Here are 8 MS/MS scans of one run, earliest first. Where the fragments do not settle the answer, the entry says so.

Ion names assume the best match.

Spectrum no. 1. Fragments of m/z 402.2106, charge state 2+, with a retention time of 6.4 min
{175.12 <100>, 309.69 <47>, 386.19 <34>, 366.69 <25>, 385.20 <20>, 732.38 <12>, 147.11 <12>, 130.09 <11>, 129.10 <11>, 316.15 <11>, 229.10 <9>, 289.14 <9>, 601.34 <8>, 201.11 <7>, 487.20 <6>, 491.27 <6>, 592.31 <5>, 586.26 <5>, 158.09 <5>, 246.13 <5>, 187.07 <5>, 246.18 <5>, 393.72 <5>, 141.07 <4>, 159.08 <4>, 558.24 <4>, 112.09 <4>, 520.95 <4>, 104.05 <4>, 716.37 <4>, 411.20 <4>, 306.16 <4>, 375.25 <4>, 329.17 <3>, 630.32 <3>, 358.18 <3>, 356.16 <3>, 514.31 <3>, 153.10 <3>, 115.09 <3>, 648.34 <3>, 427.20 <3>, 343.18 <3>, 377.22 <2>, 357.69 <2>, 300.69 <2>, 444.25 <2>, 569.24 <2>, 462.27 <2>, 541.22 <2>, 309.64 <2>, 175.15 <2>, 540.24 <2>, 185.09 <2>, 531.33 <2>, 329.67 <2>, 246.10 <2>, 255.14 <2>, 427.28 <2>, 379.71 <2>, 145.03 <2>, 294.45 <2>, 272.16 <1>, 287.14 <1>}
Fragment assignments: imm M 104.05, y1-H2O 129.10, y1-NH3 130.09, y1 147.11, y2 246.18, y6-H2O^2 329.17, y6-NH3^2 329.67, internal GT(-18.01)TN 356.16, y7-H2O^2 357.69, y7^2 366.69, y3 377.22, b5 427.20, y4 491.27, b6 558.24, y5 592.31, y7 732.38
Peptide call: AGT(-18.01)TNMVK
P(correct): 85%

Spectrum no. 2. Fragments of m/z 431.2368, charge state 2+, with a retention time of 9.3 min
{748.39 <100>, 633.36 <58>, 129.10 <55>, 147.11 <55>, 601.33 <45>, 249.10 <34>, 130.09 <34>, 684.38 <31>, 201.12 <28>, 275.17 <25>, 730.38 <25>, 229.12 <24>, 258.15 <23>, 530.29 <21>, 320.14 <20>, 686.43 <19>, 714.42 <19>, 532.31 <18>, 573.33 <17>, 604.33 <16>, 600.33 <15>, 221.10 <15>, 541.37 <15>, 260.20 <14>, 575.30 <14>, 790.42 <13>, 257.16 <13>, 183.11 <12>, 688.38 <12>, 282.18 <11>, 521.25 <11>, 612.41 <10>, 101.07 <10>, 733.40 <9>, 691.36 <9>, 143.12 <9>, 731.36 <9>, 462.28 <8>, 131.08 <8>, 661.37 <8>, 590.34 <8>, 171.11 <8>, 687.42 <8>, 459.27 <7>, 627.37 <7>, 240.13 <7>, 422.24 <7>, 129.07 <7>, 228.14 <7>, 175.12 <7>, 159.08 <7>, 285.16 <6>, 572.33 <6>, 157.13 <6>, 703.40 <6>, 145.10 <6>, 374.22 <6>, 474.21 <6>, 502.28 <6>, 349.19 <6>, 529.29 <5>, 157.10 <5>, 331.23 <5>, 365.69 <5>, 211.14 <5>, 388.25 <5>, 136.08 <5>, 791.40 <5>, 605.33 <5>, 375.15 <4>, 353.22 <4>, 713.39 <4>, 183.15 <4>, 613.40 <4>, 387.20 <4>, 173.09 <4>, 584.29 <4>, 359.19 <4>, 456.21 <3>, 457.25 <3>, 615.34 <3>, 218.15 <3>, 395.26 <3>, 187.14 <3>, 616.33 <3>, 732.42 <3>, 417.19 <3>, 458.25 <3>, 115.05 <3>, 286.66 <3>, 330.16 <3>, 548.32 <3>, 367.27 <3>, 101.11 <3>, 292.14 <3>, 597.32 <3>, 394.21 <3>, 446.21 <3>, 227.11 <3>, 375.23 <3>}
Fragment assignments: imm Q 101.07, imm K 101.11, y1-H2O 129.10, y1-NH3 130.09, a2 131.08, y1 147.11, b2 159.08, b3-H2O 240.13, y2-H2O 257.16, b3 258.15, y2 275.17, b4 359.19, y3 388.25, b5-H2O 456.21, b5 474.21, y5 604.33, y6 703.40, y7 790.42
Peptide call: ASVTDLQK
P(correct): 90%

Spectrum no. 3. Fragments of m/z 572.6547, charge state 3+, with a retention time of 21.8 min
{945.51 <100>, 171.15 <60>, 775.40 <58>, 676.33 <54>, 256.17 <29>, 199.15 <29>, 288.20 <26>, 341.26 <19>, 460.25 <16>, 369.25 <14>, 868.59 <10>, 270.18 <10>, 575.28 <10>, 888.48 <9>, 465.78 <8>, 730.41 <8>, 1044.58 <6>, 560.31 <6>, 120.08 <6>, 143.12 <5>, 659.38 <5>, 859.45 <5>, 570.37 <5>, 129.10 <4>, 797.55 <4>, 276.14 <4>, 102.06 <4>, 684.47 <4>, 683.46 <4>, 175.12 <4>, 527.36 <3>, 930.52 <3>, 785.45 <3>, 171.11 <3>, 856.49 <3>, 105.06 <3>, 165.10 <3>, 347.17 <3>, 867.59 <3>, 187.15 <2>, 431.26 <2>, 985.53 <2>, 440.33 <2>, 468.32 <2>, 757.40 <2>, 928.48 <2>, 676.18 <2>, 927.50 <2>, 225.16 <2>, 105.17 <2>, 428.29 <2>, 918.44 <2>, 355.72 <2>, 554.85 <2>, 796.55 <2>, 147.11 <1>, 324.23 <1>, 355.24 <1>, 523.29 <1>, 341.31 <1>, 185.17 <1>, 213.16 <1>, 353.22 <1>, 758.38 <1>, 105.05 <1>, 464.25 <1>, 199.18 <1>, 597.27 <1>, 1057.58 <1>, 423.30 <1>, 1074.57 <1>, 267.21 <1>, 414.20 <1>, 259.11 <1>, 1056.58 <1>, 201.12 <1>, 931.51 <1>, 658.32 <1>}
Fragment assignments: imm E 102.06, y1-H2O 129.10, y1 147.11, b7-H2O^2 355.72, b4 428.29, y4 431.26, b5 527.36, y5 560.31, y6 659.38, y7 730.41, b8 785.45, b9 856.49, y8 859.45, b10 985.53, b11 1056.58, b11 iso1 1057.58
Peptide call: KSVLVNSGAEAVENAVK with an M+1 precursor
P(correct): 90%

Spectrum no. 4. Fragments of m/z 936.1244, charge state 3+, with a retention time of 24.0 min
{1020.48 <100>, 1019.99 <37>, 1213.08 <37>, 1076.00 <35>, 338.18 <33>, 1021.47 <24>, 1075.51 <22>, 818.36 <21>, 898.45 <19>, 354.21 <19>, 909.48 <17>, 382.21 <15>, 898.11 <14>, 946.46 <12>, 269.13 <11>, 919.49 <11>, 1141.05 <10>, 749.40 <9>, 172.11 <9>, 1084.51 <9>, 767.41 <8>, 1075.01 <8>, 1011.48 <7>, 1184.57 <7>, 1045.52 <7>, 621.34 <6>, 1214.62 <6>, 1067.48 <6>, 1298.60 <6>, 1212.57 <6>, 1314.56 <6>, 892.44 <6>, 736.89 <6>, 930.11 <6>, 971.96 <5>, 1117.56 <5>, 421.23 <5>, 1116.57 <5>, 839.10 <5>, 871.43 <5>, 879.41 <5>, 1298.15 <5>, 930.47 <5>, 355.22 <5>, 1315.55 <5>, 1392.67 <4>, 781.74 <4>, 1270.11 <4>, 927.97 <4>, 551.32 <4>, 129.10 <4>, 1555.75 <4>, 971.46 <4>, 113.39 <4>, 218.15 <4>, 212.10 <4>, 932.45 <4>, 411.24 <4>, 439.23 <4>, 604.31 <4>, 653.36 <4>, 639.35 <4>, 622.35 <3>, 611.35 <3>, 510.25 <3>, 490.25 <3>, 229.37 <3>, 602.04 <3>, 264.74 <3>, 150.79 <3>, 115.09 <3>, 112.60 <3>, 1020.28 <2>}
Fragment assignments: b3 212.10, b4 269.13, y2 338.18, b5 382.21, a6 411.24, b6-H2O 421.23, b6 439.23, b8-H2O 621.34, b8 639.35, b9-H2O 749.40, b9 767.41, y8 818.36, y16^2 879.41, y26^3 898.11, p-H2O^3 930.11, y9 946.46, y18^2 971.96, y19-H2O^2 1011.48, y19^2 1020.48, y10 1045.52, y20-H2O^2 1075.51, y20-NH3^2 1076.00, y20^2 1084.51, y11 1116.57, y21^2 1141.05, y22^2 1184.57, y23^2 1213.08, y25^2 1298.15, y13 1392.67, y14 1555.75
Peptide call: GGPGLGSIQPGQSDYFQ(+0.98)AVKGGGHGDYR
P(correct): 85%

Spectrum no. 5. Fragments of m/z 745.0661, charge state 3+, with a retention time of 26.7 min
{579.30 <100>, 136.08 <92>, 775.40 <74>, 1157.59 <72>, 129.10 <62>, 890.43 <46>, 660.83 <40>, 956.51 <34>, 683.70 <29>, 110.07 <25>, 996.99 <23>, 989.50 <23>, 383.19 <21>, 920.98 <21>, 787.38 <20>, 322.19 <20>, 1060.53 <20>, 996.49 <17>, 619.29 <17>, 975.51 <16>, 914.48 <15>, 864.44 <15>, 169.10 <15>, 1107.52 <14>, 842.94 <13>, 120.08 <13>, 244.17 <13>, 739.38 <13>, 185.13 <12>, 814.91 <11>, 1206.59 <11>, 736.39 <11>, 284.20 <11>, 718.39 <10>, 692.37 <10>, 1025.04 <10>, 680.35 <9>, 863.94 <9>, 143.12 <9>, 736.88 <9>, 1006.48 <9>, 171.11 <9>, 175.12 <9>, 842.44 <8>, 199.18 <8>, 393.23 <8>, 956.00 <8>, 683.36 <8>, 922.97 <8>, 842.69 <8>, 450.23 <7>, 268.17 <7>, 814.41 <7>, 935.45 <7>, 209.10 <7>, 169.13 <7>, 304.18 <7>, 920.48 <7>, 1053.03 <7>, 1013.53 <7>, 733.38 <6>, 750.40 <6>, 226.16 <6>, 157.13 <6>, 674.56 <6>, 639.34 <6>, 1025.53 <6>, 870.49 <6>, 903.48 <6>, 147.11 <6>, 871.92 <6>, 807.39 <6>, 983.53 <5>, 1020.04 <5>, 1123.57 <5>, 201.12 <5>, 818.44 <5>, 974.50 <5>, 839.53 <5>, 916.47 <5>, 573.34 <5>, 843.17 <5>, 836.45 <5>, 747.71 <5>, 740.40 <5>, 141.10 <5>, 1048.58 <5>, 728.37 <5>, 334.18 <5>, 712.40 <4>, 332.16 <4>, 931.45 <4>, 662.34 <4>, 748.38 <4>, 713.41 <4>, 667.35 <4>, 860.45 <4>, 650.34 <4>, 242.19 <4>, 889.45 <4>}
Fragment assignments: imm H 110.07, a2 157.13, y1 175.12, b2 185.13, b3-H2O 304.18, b3 322.19, b4 393.23, y18^3 683.70, p-NH3^3 739.38, y13^2 750.40, b15-NH3^2 814.41, y14^2 814.91, b16-H2O^2 842.44, b16-NH3^2 842.94, y15^2 864.44, y8 914.48, b17-H2O^2 920.48, y16^2 920.98, y17^2 956.51, y18^2 1025.04, y9-H2O 1025.53, b10-NH3 1060.53
Peptide call: AIHALVEDQ(+0.98)VLEVEPGRNSR
P(correct): 25%

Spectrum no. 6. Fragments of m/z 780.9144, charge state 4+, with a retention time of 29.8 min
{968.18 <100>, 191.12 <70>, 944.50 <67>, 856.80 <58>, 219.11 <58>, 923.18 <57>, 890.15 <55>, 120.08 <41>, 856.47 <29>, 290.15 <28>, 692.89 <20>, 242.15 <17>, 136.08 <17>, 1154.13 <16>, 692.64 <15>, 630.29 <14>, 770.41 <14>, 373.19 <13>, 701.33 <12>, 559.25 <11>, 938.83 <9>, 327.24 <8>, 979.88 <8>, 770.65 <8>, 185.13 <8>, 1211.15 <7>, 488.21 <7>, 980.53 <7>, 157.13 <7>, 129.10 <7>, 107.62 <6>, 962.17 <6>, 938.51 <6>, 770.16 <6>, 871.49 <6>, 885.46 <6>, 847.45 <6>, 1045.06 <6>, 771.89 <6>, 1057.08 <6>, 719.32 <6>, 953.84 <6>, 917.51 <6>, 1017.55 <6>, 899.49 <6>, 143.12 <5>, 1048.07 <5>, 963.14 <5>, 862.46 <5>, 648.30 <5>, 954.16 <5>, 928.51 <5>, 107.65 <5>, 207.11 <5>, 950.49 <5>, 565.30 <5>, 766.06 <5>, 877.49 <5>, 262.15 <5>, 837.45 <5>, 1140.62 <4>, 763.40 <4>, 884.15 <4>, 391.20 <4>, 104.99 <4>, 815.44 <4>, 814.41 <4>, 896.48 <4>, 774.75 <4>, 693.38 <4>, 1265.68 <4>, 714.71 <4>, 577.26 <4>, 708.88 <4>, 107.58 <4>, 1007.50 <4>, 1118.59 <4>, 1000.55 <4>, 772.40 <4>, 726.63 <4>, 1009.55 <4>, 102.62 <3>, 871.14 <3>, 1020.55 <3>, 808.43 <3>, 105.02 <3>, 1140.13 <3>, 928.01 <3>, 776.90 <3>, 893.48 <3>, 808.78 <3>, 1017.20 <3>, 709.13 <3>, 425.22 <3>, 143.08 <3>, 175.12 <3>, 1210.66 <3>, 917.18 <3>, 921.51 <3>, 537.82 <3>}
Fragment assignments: -
Peptide call: none found

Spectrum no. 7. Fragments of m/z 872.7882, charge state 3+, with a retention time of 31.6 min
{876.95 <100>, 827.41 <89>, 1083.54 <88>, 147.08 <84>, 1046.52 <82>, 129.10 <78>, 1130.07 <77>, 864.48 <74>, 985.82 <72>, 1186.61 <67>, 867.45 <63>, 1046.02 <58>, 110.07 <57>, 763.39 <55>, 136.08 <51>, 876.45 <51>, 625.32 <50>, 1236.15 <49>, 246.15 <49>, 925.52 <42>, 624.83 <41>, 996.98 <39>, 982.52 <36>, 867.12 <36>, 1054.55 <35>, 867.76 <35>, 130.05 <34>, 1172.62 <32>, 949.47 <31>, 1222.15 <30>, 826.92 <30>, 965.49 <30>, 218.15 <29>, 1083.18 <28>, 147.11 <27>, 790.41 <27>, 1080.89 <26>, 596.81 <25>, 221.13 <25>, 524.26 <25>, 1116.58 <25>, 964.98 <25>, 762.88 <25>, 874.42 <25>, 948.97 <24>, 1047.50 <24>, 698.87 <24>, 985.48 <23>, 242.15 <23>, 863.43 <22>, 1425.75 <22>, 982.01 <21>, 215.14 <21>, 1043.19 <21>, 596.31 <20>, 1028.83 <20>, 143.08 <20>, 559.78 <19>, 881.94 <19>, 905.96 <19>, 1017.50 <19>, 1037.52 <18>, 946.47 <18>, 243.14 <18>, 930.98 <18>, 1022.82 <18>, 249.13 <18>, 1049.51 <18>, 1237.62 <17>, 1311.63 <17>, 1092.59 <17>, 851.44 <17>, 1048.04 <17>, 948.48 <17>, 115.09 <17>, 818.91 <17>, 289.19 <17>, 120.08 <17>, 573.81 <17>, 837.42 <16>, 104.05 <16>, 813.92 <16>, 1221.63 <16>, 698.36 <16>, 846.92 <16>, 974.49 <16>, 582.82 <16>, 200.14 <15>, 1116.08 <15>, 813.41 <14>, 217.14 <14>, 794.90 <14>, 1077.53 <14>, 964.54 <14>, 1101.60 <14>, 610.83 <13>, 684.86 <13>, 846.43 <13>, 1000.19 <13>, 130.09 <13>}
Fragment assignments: imm M 104.05, imm H 110.07, imm F 120.08, a2 129.10, y1-NH3 130.09, imm Y 136.08, y1 147.11, a3 200.14, y2 218.15, internal GAI 242.15, y3 289.19, b11^2 596.31, b11^2 iso1 596.81, b12^2 624.83, b12^2 iso1 625.32, y12^2 684.86, b13^2 698.36, b13^2 iso1 698.87, b14^2 762.88, b15-NH3^2 818.91, b15^2 827.41, y15-H2O^2 837.42, y15^2 846.43, y8 864.48, p-NH3^3 867.12, p-NH3^3 iso1 867.45, b16^2 876.95, b9 925.52, b18^2 982.01, b18^2 iso1 982.52, b10-NH3 1037.52, b19^2 1047.50, b10 1054.55, y10 1092.59, y20-NH3^2 1130.07, y21-NH3^2 1186.61, y11 1221.63
Peptide call: VGAIREALDEHGFEQ(+0.98)VPIMAYAAK
P(correct): 70%
Also possible: VGAIREALDEHGFEQVPIMAYAAK with an M+1 precursor [20%]

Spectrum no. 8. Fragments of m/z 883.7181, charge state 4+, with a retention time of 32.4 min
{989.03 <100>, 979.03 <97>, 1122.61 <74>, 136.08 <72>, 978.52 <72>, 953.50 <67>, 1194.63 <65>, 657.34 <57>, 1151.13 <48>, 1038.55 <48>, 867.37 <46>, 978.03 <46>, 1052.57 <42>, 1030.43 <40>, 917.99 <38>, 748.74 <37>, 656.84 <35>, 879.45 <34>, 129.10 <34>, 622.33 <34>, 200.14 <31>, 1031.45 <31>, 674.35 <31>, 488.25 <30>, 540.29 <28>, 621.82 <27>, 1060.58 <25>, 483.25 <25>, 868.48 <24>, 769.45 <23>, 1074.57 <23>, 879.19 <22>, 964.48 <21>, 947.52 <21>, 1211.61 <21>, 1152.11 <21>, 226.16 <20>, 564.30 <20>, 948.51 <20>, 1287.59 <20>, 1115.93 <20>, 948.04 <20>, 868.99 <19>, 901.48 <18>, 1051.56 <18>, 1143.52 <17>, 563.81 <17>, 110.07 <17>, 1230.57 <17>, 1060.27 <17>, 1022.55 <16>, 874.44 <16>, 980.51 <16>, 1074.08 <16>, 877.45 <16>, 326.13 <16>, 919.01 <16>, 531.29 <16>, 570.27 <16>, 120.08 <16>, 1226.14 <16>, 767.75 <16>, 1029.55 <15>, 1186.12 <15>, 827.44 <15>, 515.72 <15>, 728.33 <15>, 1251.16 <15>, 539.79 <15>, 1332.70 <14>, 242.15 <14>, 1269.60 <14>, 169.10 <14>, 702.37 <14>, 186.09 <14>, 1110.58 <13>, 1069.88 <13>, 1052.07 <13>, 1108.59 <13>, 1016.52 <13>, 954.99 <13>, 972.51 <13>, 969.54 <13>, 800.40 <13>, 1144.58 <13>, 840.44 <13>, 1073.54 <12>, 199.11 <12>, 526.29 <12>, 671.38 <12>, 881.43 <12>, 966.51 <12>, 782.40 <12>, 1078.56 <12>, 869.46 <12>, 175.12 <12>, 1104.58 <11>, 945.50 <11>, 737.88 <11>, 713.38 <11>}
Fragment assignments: imm Y 136.08, y1 175.12, b2 186.09, y4 488.25, b10-H2O^2 540.29, y12^2 671.38, y6 674.35, b13^2 737.88, y14^2 769.45, y16^2 868.48, b24^3 877.45, p-NH3^4 879.19, p-NH3^4 iso1 879.45, y8 901.48, y17^2 919.01, y18^2 947.52, y9 972.51, y20^2 1110.58, y30^3 1115.93
Peptide call: ANPALLDRVM(+15.99)VDYYGTPTPVKQLANLSVPESR with an M+1 precursor
P(correct): 35%

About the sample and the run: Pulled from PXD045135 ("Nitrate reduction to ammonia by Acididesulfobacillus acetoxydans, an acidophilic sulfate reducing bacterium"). This one is from Acididesulfobacillus acetoxydans. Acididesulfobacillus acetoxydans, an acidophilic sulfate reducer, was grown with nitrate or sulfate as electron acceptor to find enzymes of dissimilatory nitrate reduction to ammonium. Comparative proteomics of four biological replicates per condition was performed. The peptides come from proteins digested with trypsin. Instrument: Orbitrap Exploris 480, HCD.